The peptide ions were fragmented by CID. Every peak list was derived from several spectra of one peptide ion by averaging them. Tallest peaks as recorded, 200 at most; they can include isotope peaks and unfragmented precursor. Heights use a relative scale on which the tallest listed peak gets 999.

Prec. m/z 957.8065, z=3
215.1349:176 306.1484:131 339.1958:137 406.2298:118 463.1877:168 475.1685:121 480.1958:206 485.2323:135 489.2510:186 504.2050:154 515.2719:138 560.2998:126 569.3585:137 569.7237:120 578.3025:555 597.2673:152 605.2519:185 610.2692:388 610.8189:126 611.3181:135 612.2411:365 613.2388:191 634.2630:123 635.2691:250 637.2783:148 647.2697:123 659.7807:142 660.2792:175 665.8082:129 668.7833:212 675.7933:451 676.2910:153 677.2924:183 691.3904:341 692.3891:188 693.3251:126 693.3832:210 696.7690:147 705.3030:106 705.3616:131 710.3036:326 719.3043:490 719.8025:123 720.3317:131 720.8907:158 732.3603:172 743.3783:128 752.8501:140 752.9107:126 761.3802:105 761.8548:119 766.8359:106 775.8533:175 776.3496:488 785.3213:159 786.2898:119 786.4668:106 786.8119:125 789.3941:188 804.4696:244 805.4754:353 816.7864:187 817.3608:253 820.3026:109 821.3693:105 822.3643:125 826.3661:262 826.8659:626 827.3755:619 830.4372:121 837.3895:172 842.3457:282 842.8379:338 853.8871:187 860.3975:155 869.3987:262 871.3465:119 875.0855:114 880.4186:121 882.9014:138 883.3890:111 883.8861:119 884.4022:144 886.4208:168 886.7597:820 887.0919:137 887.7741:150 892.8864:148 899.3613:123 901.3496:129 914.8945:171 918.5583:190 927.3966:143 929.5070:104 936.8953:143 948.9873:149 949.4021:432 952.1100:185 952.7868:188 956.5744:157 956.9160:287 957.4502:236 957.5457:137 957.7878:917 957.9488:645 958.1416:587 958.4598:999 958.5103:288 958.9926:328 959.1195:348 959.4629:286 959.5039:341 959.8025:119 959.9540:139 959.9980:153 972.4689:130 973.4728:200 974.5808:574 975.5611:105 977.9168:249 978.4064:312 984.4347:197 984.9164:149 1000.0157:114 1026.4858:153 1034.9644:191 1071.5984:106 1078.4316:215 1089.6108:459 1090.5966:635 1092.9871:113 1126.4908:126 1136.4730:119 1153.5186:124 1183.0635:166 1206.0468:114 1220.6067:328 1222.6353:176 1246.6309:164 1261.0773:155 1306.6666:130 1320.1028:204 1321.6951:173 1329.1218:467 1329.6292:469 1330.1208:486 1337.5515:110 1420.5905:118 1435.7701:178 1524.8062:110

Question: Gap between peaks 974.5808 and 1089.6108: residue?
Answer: The interval measures 115.0300 and matches aspartate (D), residue mass 115.0269.

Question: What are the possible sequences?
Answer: TIPAHDSHISC[Carbamidomethyl]MSLTMDGLLLATASTK (high)

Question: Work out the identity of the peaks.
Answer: 406.2298 = y4, 578.3025 = y6, 691.3904 = y7, 804.4696 = y8, 974.5808 = y10, 1089.6108 = y11, 1220.6067 = y12, 610.8189 = y12^2+, 1321.6951 = y13, 761.3802 = y15^2+, 1329.1218 = y25^2+, 886.4208 = y25^3+, 215.1349 = b2, 972.4689 = b9, 610.2692 = b11^2+, 675.7933 = b12^2+, 719.3043 = b13^2+, 775.8533 = b14^2+, 826.3661 = b15^2+, 949.4021 = b17^2+, 977.9168 = b18^2+, 1183.0635 = b22^2+, 489.2510 = y5-H2O, 560.2998 = y6-H2O, 786.4668 = y8-H2O, 1071.5984 = y11-H2O, 752.9107 = y15-NH3^2+, 1320.1028 = y25-H2O^2+, 710.3036 = b13-H2O^2+, 766.8359 = b14-H2O^2+, 817.3608 = b15-H2O^2+, 882.9014 = b16-H2O^2+, 952.1100 = prec-NH3^3+, 957.7878 = prec^3+, 306.1484 = int PAH, 611.3181 = y12^2+ iso1, 676.2910 = b12^2+ iso1, 692.3891 = y7 iso1, 719.8025 = b13^2+ iso1, 883.3890 = b16-H2O^2+ iso1, 883.8861 = b16-H2O^2+ iso2, 884.4022 = b16-H2O^2+ iso3, 978.4064 = b18^2+ iso1, 1329.6292 = y25^2+ iso1, 1330.1208 = y25^2+ iso2